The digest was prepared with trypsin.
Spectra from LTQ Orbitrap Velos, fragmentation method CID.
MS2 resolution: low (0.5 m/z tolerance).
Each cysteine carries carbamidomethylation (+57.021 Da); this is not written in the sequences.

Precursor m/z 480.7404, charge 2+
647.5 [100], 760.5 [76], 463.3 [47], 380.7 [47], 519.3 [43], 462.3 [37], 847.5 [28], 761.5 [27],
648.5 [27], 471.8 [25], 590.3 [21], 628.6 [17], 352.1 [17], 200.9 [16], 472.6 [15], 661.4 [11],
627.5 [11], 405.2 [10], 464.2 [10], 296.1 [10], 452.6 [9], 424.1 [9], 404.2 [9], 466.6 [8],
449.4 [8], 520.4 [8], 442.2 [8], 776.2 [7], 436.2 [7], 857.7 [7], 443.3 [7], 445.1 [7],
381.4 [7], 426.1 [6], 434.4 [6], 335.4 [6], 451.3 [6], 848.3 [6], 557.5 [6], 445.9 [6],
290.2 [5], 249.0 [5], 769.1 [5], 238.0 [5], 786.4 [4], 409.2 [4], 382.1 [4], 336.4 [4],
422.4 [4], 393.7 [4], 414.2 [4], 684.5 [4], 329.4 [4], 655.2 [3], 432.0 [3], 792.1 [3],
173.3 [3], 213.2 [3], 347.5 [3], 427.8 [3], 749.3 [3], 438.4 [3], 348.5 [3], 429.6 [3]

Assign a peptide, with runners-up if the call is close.
ISLGADGGDR
How sure: very high
Competing matches: n/a

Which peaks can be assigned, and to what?
173.3 -> a2+, 200.9 -> b2+, 290.2 -> y2+, 296.1 -> b3-H2O+ or y6++, 380.7 -> y8++, 404.2 -> y4+, 424.1 -> y9++ or b5-H2O+, 471.8 -> parent-H2O++, 519.3 -> y5+, 520.4 -> y5+ M+1, 557.5 -> b6+, 590.3 -> y6+, 647.5 -> y7+, 648.5 -> y7+ M+1, 760.5 -> y8+, 761.5 -> y8+ M+1, 786.4 -> b9+, 847.5 -> y9+, 848.3 -> y9+ M+1

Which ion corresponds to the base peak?
m/z 647.5 represents y7+, namely the last 7 residues (GADGGDR), charge 1+.

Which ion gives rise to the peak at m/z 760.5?
That peak, m/z 760.5, is y8+: the last 8 residues (LGADGGDR), charge 1+.

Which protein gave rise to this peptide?
Peptidase M6-like domain-containing protein (BN1708_013036, A0A0G4LGP9), residues 175 to 184; the same sequence is also encoded elsewhere (other genes: 3).